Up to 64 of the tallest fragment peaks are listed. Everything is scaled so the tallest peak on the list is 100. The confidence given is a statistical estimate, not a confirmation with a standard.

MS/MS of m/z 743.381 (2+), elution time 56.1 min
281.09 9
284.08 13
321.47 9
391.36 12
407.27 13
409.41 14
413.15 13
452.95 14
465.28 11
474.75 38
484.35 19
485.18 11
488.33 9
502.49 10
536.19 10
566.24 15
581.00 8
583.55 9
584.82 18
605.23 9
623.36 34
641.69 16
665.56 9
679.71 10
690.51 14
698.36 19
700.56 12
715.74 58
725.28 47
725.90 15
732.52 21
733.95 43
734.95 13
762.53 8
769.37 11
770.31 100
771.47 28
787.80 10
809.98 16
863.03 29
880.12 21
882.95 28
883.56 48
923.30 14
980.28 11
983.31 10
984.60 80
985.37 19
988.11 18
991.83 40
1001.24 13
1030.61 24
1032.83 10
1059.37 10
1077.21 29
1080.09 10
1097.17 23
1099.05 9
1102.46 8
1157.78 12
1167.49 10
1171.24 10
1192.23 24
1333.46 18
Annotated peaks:
mz,ion
502.49,y6+
770.31,b7+
984.60,b9+ +DV
698.36,y8-H2O+
623.36,b6-H2O+
733.95,precursor-H2O++
771.47,b7+ 13C
ID: SSRPGREDVGAAGAR - 0.35
Precursor neutral mass: 1484.747 Da

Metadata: The sample under study is from Homo sapiens. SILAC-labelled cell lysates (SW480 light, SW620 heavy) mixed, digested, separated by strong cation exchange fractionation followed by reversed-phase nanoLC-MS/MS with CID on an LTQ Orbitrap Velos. Conditions of this sample: material: cultured cells; health: colorectal cancer; mixed cell lines: SW480 (non-metastatic) and SW620 (metastatic). Enzyme used for proteolysis: trypsin. The instrument in this experiment was LTQ Orbitrap Velos. Fragments were measured at unit resolution, so match them within 0.5 m/z.